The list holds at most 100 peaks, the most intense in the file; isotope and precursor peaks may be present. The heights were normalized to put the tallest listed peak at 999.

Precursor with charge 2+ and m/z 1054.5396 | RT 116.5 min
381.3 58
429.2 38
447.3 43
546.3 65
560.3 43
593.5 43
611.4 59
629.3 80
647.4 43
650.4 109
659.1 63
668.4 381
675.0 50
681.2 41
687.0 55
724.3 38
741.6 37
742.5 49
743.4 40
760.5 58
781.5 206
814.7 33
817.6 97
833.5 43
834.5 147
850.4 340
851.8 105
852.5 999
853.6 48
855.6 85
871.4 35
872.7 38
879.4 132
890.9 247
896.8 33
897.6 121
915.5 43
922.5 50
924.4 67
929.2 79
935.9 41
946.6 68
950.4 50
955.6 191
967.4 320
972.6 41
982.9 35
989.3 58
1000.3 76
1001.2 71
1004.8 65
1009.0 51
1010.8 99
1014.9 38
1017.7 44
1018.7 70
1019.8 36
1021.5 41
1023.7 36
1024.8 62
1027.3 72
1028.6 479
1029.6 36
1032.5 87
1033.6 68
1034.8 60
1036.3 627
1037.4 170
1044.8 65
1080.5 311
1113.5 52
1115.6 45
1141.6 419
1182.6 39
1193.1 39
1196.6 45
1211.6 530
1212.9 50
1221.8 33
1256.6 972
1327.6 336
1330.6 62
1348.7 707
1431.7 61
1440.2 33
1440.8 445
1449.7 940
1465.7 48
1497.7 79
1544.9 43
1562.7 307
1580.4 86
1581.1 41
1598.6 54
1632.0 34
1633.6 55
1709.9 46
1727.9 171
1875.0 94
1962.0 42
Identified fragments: y3+ at 381.3 | a4+ at 447.3 | b5+ at 546.3 | y5+ at 611.4 | y6-H2O+ at 650.4 | y6+ at 668.4 | y12++ at 675.0 | b7-H2O+ at 742.5 | b7+ at 760.5 | y7+ at 781.5 | y15++ at 817.6 | y8-H2O+ at 834.5 | y8+ at 852.5 | y8+ 13C at 853.6 | b16-H2O++ at 855.6 | b8-H2O+ at 879.4 | y16++ at 890.9 | b8+ at 897.6 | y9-NH3+ at 950.4 | y17++ at 955.6 | y9+ at 967.4 | b9+ at 1028.6 | b9+ 13C at 1029.6 | y10+ at 1080.5 | b10+ at 1141.6 | y11+ at 1211.6 | b11+ at 1256.6 | b12+ at 1327.6 | y12-H2O+ at 1330.6 | y12+ at 1348.7 | y13-H2O+ at 1431.7 | b13+ at 1440.8 | y13+ at 1449.7 | b14+ at 1497.7 | y14-H2O+ at 1544.9 | y14+ at 1562.7 | b16-H2O+ at 1709.9 | b16+ at 1727.9 | b17+ at 1875.0 | b18+ at 1962.0
Call: VVEFAITHMIDALGTEFSK
ID confidence: 0.99
Other possibilities: nothing close
Chemical formula: C96H150N22O29S
Monoisotopic mass: 2107.0660 Da
Precursor mass error: -0.6 ppm
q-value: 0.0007
Protein: Proteasome subunit alpha type-1 (SCL1, P21243)
Species: Saccharomyces cerevisiae
Neutral mass: 2107.065 Da

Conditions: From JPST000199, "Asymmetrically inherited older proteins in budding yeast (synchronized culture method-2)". The origin of the sample is Saccharomyces cerevisiae. Virgin G1 cells cell-surface biotinylated, one synchronized cycle with stable-isotope amino acid labelling of new proteins; mothers and daughters separated; proteins fractionated (24 fractions) and analysed by LC-MS/MS on LTQ Orbitrap. Conditions of this sample: run type: fraction series; material: daughter cells; time: one synchronized cell cycle from virgin G1 cells; fraction: 5. Protein cleavage by trypsin. Instrument of acquisition: LTQ Orbitrap. Fragment tolerance: 0.5 m/z.